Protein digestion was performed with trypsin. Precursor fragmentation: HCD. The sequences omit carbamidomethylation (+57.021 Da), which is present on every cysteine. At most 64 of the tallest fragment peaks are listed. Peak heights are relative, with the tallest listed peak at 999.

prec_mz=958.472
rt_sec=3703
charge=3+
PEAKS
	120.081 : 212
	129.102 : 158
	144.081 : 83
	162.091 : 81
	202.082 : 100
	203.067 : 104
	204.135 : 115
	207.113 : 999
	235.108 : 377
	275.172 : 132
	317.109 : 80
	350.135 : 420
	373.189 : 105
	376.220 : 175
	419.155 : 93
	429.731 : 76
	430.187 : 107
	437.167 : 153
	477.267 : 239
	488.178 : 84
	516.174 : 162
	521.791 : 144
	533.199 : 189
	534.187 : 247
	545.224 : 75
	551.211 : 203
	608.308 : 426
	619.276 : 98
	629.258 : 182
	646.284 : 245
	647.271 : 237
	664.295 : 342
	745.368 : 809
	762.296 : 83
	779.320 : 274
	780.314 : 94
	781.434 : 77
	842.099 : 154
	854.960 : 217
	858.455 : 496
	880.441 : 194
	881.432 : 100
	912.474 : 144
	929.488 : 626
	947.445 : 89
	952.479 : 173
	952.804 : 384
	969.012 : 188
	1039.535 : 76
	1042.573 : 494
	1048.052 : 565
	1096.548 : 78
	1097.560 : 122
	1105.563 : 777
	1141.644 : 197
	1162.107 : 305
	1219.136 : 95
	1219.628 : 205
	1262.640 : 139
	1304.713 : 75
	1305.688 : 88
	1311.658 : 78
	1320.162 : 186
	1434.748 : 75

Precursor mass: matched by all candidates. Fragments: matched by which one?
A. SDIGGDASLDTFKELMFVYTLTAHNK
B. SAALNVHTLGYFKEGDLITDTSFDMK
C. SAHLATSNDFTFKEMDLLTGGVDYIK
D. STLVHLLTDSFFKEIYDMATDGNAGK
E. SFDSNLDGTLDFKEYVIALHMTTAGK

Answer: E

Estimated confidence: 99%
Ions assigned: 120.081 imm F | 129.102 y1-18 | 202.082 internal SN | 203.067 internal DS | 204.135 y2 | 207.113 a2 | 235.108 b2 | 275.172 y3 | 317.109 internal DSN | 350.135 b3 | 373.189 y7^2+ | 376.220 y4 | 419.155 b4-18 | 429.731 y8^2+ | 437.167 b4 | 477.267 y5 | 521.791 y10^2+ | 533.199 b5-18 | 534.187 b5-17 | 551.211 b5 | 608.308 y6 | 646.284 b6-18 | 647.271 b6-17 | 664.295 b6 | 745.368 y7 | 762.296 b7-17 | 779.320 b7 | 842.099 y23^3+ | 854.960 y15^2+ | 858.455 y8 | 880.441 y24^3+ | 912.474 y16^2+ | 929.488 y9 | 952.479 prec-18^3+ | 952.804 prec-17^3+ | 969.012 y17^2+ | 1039.535 y19-17^2+ | 1042.573 y10 | 1048.052 y19^2+ | 1105.563 y20^2+ | 1141.644 y11 | 1162.107 y21^2+ | 1219.136 y22^2+ | 1219.628 y22^2+ isotope | 1262.640 y23^2+ | 1304.713 y12 | 1320.162 y24^2+